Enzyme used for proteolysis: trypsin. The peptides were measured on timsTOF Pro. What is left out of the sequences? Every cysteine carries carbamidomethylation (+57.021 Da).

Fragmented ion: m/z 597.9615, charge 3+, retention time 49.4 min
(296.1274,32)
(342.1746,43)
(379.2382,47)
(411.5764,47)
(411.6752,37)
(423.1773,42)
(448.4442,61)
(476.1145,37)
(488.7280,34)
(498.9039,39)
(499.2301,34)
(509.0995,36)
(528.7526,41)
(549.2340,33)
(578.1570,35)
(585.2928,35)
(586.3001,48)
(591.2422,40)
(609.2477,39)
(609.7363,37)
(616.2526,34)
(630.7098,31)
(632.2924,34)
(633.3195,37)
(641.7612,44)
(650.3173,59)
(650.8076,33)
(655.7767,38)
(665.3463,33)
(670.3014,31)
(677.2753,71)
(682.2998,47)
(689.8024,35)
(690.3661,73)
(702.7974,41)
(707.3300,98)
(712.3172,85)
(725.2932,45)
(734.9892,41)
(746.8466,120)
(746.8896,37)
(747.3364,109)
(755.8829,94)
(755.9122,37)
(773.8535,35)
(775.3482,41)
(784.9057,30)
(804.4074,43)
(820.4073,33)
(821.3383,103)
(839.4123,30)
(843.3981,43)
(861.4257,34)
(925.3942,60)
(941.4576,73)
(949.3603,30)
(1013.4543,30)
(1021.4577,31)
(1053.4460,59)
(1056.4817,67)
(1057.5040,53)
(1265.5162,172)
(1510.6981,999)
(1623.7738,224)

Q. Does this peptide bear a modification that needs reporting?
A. Nope.

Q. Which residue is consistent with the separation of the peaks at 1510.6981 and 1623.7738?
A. The spacing of 113.0757 matches leucine or isoleucine (L/I), whose residue mass is 113.0841.

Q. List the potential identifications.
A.
- APLPDEIDHNSIEDVK (0.99)

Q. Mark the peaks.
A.
- 379.2382: b4
- 528.7526: y9(2+)
- 585.2928: y10(2+)
- 586.3001: y5-NH3
- 665.3463: internal PLPDEI
- 690.3661: y6
- 707.3300: y12(2+)
- 746.8466: y13-H2O(2+)
- 747.3364: y13-NH3(2+)
- 773.8535: b14(2+)
- 804.4074: y7
- 941.4576: y8
- 1056.4817: y9
- 1510.6981: y13
- 1623.7738: y14

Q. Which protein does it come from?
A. Chloride intracellular channel protein (CLIC4, B5X4S9, Salmo salar), residues 156 to 171; the same sequence is also encoded elsewhere (other genes: 1).